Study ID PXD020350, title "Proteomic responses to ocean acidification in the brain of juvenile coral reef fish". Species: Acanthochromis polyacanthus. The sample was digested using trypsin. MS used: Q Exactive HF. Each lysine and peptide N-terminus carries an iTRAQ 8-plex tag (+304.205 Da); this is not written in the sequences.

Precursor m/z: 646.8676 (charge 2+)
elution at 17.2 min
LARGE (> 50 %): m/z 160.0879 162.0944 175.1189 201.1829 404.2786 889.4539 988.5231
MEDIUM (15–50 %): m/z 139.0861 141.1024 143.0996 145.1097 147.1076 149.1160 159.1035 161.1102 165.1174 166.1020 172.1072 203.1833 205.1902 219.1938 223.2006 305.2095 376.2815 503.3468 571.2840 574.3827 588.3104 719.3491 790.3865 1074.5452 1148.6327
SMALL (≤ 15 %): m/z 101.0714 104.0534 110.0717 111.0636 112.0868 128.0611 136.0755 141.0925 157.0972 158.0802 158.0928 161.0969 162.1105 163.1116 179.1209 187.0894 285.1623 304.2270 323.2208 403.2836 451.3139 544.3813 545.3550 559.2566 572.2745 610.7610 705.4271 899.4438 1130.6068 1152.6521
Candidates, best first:
1. VVAMPSQTR: 99%
Modified residues: only the fixed ones
Theoretical neutral mass: 1291.7225 Da
Matched intensity: 34%
Cleavages seen: 5 of 8
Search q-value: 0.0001
Residues whose order the peaks leave open: P5-T8
Peak assignments:
y1 175.12
y5 588.31
y6 719.35
y7 790.39
y8 889.45
b1 404.28
b2 503.35
b3 574.38
b4 705.43
y1-NH3 158.09
y5-NH3 571.28
a1 376.28
imm Q 101.07
imm M 104.05
imm R-NH3 112.09
cleaved tag 305.21